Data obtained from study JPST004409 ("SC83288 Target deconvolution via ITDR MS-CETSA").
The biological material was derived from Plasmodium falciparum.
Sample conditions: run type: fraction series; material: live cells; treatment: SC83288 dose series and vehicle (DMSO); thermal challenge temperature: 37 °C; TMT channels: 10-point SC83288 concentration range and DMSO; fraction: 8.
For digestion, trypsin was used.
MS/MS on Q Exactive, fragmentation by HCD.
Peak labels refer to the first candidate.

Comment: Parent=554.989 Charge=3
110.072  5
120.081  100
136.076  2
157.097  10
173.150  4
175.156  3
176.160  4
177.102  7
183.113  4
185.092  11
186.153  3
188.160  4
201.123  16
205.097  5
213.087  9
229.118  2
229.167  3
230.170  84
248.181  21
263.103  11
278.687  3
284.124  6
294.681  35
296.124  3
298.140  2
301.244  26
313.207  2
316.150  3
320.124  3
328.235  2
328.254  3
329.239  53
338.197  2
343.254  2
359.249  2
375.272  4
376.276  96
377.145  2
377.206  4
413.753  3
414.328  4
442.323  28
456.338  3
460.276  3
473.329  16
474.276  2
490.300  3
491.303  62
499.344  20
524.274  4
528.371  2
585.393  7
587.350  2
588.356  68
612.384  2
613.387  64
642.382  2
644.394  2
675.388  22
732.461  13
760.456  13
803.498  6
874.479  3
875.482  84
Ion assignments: y1 at 376.276, y2 at 491.303, y3 at 588.356, y3^2+ at 294.681, y4 at 675.388, y4^2+ at 338.197, b1 at 329.239, b2 at 442.323, b3 at 499.344, b5 at 613.387, b6 at 760.456, b7 at 875.482, y1-NH3 at 359.249, y2-NH3 at 474.276, a1 at 301.244, a2 at 414.328, a5 at 585.393, a6 at 732.461, int(SP-CO) at 157.097, int(GF-CO) at 177.102, int(IS-H2O) at 183.113, int(SP) at 185.092, int(IS) at 201.123, int(GF) at 205.097, int(PD) at 213.087, int(DI) at 229.118, int(FD) at 263.103, int(DIS-H2O) at 298.140, int(DIS) at 316.150, int(GFD) at 320.124, int(GGFD) at 377.145, F immonium at 120.081, intact tag at 230.170
Leading candidate: [TMT6plex]-VLGGGFDISPDK[TMT6plex]
Estimated probability: 99%
Mods: a TMT 6/10/11-plex tag on the N-terminus and a TMT 6/10/11-plex tag on K12
Chemical formula: C70[13C]8H125N15[15N]2O22
Calculated mass: 1661.9394 Da
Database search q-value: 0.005
Protein's organism: Plasmodium falciparum
Cleavage: one end was not made by the enzyme
Order taken from the database: none